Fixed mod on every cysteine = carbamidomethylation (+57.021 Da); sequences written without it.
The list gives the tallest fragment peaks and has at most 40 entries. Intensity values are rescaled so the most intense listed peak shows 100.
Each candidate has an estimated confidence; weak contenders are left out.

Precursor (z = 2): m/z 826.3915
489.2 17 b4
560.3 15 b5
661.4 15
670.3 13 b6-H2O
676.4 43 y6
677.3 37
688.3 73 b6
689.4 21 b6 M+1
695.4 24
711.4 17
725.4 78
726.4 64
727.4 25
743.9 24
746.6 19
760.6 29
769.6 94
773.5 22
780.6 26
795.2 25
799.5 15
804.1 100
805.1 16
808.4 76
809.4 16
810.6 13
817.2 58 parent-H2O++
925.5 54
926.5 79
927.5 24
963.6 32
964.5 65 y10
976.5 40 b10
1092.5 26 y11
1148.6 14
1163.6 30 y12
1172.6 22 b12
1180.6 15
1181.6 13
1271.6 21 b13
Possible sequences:
1. TCQVAQGSGSPVVQSF (good, 90%)
Modifications: only the fixed ones
Calculated mass: 1650.7672 Da
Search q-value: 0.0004
Measured neutral mass: 1650.768 Da
Order taken from the database: T1-V4, G7-S10, P11-V12, Q14-F16

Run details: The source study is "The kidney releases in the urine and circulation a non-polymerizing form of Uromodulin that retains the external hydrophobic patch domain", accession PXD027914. The sample material stems from Homo sapiens. The sample: method: Orbitrap Fusion Lumos, chymotrypsin digest, CID. Protease for the digest: chymotrypsin. The fragmentation method was CID. Fragment masses are of low resolution, good to about 0.5 m/z.